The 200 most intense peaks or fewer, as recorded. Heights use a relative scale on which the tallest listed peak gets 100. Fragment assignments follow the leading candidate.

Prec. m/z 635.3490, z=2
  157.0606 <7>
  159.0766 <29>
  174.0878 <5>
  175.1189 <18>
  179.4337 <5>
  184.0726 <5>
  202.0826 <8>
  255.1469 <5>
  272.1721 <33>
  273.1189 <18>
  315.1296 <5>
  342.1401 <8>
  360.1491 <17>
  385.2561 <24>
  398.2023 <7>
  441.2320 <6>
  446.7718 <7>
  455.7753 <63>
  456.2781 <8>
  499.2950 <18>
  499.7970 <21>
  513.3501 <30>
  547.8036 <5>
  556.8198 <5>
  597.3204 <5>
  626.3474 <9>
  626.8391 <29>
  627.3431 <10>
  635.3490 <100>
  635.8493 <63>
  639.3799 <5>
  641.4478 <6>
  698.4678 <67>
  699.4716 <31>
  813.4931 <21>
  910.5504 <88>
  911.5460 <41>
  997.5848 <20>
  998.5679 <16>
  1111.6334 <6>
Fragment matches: 175.1189 [y1]; 272.1721 [y2]; 385.2561 [y3]; 513.3501 [y4]; 641.4478 [y5]; 698.4678 [y6]; 813.4931 [y7]; 910.5504 [y8]; 455.7753 [y8^2]; 997.5848 [y9]; 499.2950 [y9^2]; 1111.6334 [y10]; 159.0766 [b2]; 273.1189 [b3]; 360.1491 [b4]; 255.1469 [y2-17]; 446.7718 [y8-18^2]; 547.8036 [y10-17^2]; 342.1401 [b4-18]; 626.3474 [p-18^2]; 626.8391 [p-17^2]; 635.3490 [p^2]; 174.0878 [NS-28 internal]; 184.0726 [NS-18 internal]; 202.0826 [NS internal]; 398.2023 [PDGK internal]; 639.3799 [PDGKKL internal]; 456.2781 [y8^2+i]; 499.7970 [y9^2+i]; 627.3431 [p-17^2+i]; 635.8493 [p^2+i]; 699.4716 [y6+i]; 911.5460 [y8+i]
ID: SANSPDGKKLPR
ID confidence: 99%
PTMs: none | Molecular formula: C53H92N18O18 | Explained intensity: 94% | Backbone bonds with an ion: 10 of 11 | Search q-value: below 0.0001 | From protein: Elongation factor 2 (EEF2, A0A3Q2IB08) | Location: 276-287 | Neutral mass: 1268.683 Da | Residues whose order the peaks leave open: S1-A2

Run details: Material from Equus caballus was analysed. Plasma lysed in Na2CO3 with inhibitors, sonicated, urea/thiourea denatured, reduced (DTT), alkylated (iodoacetamide), Lys-C/trypsin digested, lipids precipitated with formic acid, desalted; processed in batches of 12; LC-MS/MS on Orbitrap (Exactive Plus / Exploris 480). The digesting enzyme was trypsin. Fragmentation by HCD.